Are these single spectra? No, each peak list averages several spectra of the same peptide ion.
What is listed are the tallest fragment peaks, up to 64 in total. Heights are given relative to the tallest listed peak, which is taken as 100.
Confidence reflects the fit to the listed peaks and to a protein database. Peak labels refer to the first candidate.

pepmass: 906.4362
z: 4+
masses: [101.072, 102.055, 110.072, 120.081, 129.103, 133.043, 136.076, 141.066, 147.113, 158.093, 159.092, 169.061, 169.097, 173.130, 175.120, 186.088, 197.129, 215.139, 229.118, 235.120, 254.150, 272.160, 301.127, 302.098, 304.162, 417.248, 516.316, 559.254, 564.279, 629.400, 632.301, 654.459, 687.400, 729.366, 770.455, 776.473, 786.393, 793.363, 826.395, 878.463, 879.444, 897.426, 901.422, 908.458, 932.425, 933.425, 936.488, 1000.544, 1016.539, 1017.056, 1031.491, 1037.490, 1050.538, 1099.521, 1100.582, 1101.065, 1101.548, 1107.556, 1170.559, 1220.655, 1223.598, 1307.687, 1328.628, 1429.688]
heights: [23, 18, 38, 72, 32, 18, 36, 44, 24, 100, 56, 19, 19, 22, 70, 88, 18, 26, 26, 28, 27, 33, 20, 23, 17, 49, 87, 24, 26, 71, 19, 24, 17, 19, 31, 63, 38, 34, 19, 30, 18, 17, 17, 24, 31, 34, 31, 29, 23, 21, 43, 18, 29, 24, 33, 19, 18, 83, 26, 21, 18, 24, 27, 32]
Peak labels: 175.12: y1, 304.16: y2, 417.25: y3, 516.32: y4, 629.40: y5, 776.47: y6, 936.49: y7, 1050.54: y8, 1107.56: y9, 1220.66: y10, 1307.69: y11, 186.09: b2, 879.44: y15-H2O++, 169.06: b2-NH3, 1170.56: b12-H2O, 158.09: a2, 229.12: EV internal, 302.10: DGE internal, 101.07: Imm-Q, 102.06: Imm-E, 110.07: Imm-H, 120.08: Imm-F, 133.04: Imm-C(cam)
Top candidate: NADGELEVTTTGHQGSHIFSSFSLGNC[Carbamidomethyl]FIVLER
How sure: 0.90
Other possibilities: none
Elemental formula: C157H240N44O53S
Theoretical neutral mass: 3621.7158 Da
Explained intensity: 48%
Cleavages seen: 12 of 32
From protein: Molybdopterin molybdenumtransferase (moeA, P12281)

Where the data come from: Sample source (organism): Escherichia coli. Fragmented by HCD.